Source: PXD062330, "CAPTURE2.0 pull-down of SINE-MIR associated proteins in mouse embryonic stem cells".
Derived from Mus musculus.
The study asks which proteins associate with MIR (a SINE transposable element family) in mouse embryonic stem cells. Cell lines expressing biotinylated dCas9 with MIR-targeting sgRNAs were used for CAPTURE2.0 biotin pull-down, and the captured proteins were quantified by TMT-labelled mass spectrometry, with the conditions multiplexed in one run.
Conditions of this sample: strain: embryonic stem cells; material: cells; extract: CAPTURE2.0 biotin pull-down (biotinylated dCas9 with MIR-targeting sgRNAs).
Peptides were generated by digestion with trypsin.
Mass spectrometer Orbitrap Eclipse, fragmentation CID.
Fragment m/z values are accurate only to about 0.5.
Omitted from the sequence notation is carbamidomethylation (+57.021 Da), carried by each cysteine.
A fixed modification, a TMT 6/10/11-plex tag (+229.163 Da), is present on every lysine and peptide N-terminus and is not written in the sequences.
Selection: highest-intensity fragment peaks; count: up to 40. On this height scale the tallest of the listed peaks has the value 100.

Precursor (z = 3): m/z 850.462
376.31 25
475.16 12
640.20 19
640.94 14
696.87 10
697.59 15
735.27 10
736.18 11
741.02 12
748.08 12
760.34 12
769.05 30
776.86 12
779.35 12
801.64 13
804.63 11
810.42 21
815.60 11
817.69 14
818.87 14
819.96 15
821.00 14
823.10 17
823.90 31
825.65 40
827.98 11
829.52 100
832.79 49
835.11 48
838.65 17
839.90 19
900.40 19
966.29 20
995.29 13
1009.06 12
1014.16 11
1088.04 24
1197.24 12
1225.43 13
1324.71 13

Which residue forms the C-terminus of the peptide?
The residue is lysine (K).

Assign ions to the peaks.
y1 376.31, b4++ 475.16, b8++ 696.87, b10++ 769.05, b3 or y12++ 801.64, b11++ 825.65, y5 900.40, b14++ 1014.16, b15++ 1088.04

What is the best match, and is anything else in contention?
KVDFSEDLSGLTEM(+15.99)FK
Conf.: 99%
Also possible: -